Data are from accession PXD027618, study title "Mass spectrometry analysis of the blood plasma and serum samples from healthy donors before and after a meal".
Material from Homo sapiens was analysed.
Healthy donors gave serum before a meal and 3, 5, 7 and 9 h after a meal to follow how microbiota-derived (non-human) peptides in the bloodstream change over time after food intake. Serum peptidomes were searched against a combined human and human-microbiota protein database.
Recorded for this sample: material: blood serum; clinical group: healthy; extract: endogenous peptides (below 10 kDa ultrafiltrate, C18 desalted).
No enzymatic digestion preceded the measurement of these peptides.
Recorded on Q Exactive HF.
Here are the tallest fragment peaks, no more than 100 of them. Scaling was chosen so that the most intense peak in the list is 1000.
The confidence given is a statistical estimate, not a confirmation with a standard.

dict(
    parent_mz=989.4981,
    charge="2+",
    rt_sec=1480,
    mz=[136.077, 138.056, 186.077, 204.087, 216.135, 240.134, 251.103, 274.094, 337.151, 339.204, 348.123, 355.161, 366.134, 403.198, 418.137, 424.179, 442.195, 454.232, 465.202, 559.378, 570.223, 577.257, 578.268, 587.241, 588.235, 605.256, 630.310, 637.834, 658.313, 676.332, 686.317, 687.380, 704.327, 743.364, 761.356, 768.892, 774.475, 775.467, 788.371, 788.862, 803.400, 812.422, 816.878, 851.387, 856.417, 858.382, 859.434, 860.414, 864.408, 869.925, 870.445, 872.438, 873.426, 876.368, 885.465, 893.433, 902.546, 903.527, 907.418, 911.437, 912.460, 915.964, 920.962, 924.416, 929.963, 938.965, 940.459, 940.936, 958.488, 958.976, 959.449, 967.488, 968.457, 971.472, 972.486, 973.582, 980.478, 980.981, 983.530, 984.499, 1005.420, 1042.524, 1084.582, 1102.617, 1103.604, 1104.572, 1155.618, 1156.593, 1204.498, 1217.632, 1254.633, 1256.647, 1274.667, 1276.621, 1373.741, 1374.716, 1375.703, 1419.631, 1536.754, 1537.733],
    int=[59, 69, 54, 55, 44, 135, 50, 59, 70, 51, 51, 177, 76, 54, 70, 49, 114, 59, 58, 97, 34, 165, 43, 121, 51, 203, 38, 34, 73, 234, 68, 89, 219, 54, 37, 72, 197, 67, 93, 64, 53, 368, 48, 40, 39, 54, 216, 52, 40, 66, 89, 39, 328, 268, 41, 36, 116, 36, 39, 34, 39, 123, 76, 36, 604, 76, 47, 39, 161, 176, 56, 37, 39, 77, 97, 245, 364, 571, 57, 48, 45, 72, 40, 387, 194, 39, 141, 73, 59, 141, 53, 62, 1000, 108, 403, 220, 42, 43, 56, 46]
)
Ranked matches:
1) [-17.0265]-QKDSYVGDEAQSKRGILT [99%]
Modifications: cyclisation to pyroglutamate on the N-terminus | Formula: C84H136N24O31 | Intensity explained: 65% | Backbone bonds with an ion: 15 of 17 | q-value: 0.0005 | Measured neutral mass: 1976.982 Da | Stretches of unproven order: Q1-K2, S12-K13
Annotated peaks: 1274.667: y12, 929.963: b17^2, 980.981: precursor-NH3^2, 1373.741: y13, 1102.617: y10, 812.422: y15^2, 980.478: precursor-H2O^2, 873.426: b16^2, 876.368: b8, 973.582: y9, 676.332: a6, 704.327: b6, 605.256: b5, 774.475: y7, 355.161: b3, 577.257: a5, 1217.632: y11, 240.134: b2, 587.241: b5-H2O, 902.546: y8, 442.195: b4, 788.371: b14^2, 687.380: y13^2, 920.962: b17-H2O^2, 768.892: y14^2, 337.151: b3-H2O, 686.317: b6-H2O, 869.925: y16^2, 1256.647: y12-H2O, 1204.498: b11, 136.077: imm(Y), 803.400: y15-H2O^2, 588.235: b5-NH3, 251.103: internal SY, 424.179: b4-H2O, 816.878: b15^2, 1005.420: b9, 216.135: internal SK, 1419.631: b13, 864.408: b16-H2O^2, 761.356: b7, 637.834: y12^2